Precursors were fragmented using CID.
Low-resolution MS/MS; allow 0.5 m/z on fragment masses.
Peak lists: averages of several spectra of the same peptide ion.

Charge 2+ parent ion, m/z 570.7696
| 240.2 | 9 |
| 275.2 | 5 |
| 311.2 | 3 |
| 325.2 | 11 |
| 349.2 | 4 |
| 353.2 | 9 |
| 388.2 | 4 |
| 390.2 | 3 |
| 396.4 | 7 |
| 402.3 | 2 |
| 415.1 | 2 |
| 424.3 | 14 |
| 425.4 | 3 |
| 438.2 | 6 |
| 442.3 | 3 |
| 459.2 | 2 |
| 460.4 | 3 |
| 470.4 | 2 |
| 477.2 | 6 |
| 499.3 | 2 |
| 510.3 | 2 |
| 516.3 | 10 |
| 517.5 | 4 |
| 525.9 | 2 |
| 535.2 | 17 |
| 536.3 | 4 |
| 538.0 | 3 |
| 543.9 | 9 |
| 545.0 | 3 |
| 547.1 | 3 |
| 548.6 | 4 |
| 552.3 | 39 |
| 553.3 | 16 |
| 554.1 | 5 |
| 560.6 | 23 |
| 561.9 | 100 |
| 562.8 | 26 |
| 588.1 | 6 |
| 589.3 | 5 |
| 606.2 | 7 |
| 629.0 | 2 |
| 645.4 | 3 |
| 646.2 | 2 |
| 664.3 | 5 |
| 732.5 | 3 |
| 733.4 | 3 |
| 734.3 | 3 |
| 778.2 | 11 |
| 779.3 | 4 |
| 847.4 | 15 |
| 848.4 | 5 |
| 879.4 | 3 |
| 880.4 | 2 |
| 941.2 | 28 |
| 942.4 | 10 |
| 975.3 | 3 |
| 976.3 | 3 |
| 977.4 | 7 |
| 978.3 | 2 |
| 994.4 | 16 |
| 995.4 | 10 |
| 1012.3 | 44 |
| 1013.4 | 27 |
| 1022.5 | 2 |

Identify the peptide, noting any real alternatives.
1) KAYNEWSDK: 99%

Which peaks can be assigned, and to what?
349.2  y3
459.2  b4-H2O
477.2  b4
535.2  y4
536.3  y4 13C
561.9  prec-H2O^2
588.1  b5-H2O
606.2  b5
664.3  y5
778.2  y6
779.3  y6 13C
879.4  b7
941.2  y7
976.3  b8-H2O
977.4  b8-NH3
978.3  b8-NH3 13C
994.4  b8
995.4  b8 13C
1012.3  y8
1013.4  y8 13C

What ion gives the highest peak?
Assignment for m/z 561.9: prec-H2O^2, i.e. the whole peptide after loss of water.

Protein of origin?
ATP synthase subunit 4, mitochondrial (atp4, O94373), residues 111 to 119.

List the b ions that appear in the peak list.
b4, b5, b7 and b8.

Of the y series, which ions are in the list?
y3, y4, y5, y6, y7 and y8.